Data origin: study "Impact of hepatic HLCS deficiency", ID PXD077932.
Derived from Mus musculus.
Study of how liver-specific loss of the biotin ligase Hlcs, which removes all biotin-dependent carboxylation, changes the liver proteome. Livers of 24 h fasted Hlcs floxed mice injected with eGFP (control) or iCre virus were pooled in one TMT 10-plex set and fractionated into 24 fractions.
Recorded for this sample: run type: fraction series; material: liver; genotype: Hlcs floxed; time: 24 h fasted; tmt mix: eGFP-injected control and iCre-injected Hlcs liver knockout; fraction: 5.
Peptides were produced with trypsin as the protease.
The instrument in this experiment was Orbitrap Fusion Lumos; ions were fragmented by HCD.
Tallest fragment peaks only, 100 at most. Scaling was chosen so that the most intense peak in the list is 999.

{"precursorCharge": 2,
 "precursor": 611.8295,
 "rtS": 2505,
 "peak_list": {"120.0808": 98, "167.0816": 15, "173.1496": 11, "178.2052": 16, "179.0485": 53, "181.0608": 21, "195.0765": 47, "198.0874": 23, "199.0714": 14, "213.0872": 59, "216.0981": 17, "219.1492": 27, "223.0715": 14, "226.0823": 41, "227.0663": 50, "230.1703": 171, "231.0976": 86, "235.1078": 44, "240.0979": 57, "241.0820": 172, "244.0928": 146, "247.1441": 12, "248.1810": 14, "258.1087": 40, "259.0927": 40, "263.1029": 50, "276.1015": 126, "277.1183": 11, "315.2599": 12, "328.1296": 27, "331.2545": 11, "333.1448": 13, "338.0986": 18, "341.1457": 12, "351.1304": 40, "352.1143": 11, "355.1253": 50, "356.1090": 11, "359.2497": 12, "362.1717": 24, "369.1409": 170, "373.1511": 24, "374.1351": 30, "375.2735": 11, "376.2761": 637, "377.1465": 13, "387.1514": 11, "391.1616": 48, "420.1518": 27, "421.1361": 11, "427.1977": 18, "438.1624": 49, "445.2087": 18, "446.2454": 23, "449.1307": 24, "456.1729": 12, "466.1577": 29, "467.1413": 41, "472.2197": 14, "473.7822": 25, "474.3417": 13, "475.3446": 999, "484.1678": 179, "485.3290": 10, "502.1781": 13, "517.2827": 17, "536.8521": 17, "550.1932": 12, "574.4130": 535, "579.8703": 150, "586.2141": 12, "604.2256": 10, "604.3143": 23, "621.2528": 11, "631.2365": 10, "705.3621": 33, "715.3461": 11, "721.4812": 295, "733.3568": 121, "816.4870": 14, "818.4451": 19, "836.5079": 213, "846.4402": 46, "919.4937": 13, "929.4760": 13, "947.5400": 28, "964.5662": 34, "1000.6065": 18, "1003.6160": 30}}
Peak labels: immonium F 120.0808, int. QD-CO 216.0981, int. FV-CO 219.1492, intact tag 230.1703, a(2) 231.0976, int. DF-CO 235.1078, int. EQ-H2O 240.0979, b(2)-H2O 241.0820, int. QD 244.0928, int. FV 247.1441, int. EQ 258.1087, b(2) 259.0927, int. DF 263.1029, y(1)-NH3 359.2497, int. DFV 362.1717, b(3)-H2O 369.1409, y(1) 376.2761, b(3) 387.1514, int. QDF 391.1616, y(6)-H2O++ 473.7822, y(2) 475.3446, b(4)-H2O 484.1678, b(4) 502.1781, y(3) 574.4130, b(5)-H2O 631.2365, y(4) 721.4812, y(5) 836.5079, y(6)-NH3 947.5400, y(6) 964.5662
Top hit: EEQDFVVK[TMT6plex]
Certainty: high
Elemental formula: C52[13C]4H88N11[15N]O18
Calculated monoisotopic mass: 1221.6444 Da
Precursor error: +0.0 ppm
Backbone bonds with an ion: 6 of 7
From protein: Asialoglycoprotein receptor 2 (Asgr2, P24721)
Location: 212-219
Species: Mus musculus
Observed mass: 1221.644 Da
Order not shown by the fragments: none